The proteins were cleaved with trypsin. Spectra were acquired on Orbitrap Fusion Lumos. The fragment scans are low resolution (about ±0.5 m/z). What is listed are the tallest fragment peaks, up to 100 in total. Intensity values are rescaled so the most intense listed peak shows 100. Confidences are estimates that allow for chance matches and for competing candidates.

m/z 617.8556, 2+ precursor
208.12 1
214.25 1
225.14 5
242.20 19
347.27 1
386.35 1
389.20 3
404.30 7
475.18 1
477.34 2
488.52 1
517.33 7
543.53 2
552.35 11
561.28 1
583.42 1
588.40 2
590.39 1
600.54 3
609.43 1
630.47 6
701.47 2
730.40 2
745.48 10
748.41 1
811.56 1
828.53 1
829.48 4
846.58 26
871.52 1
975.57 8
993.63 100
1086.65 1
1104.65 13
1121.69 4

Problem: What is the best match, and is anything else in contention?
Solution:
1. LQFTDILGTVK 0.99

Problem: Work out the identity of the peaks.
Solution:
m/z 225.14: b2-NH3
m/z 242.20: b2
m/z 347.27: y3
m/z 389.20: b3
m/z 404.30: y4
m/z 517.33: y5
m/z 552.35: y10-H2O²⁺
m/z 588.40: b5-NH3
m/z 630.47: y6
m/z 745.48: y7
m/z 828.53: y8-H2O
m/z 829.48: y8-NH3
m/z 846.58: y8
m/z 975.57: y9-H2O
m/z 993.63: y9
m/z 1104.65: y10-NH3
m/z 1121.69: y10